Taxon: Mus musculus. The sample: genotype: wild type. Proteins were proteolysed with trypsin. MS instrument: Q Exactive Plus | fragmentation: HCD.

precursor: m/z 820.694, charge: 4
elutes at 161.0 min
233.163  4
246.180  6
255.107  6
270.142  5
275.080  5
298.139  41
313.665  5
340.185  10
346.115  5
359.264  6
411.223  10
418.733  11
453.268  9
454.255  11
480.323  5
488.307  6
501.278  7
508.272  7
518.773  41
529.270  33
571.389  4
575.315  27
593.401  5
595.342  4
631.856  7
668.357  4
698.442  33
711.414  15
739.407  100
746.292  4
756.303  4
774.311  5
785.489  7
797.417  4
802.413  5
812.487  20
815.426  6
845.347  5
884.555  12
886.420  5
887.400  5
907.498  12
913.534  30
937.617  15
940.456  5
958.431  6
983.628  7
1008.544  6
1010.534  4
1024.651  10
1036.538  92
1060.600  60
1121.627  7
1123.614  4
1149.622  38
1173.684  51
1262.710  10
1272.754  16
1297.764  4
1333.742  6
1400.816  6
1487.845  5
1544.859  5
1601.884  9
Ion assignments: 246.180 -> y2; 359.264 -> y3; 488.307 -> y4; 698.442 -> y6; 812.487 -> y7; 913.534 -> y8; 1060.600 -> y9; 1173.684 -> y10; 1272.754 -> y11; 1400.816 -> y12; 1487.845 -> y13; 1544.859 -> y14; 1601.884 -> y15; 529.270 -> b5; 313.665 -> b6++; 739.407 -> b7; 418.733 -> b8++; 907.498 -> b9; 454.255 -> b9++; 1036.538 -> b10; 518.773 -> b10++; 1149.622 -> b11; 575.315 -> b11++; 1262.710 -> b12; 631.856 -> b12++; 1333.742 -> b13; 255.107 -> b2-NH3; 501.278 -> a5; 711.414 -> a7; 1008.544 -> a10; 1121.627 -> a11; 275.080 -> GGC[Carbamidomethyl] internal; 298.139 -> PAE internal; 340.185 -> PLE internal; 346.115 -> AGGC[Carbamidomethyl] internal; 411.223 -> LPAE internal; 453.268 -> PLEI internal; 508.272 -> PLPAE internal; 595.342 -> PAEILA internal
First choice: RDGSIPLPAEILAGGC[Carbamidomethyl]AGGSQVIFTNPLEIVK (very high, 99%)
Elemental formula: C145H239N39O45S; Calculated monoisotopic mass: 3278.7333 Da; Matched intensity: 84%; Backbone bonds with an ion: 22 of 31; Protein: Electrogenic aspartate/glutamate antiporter SLC25A12, mitochondrial (Slc25a12, Q8BH59); Order not shown by the fragments: R1-I5, G14-A17, P27-L28, V31-K32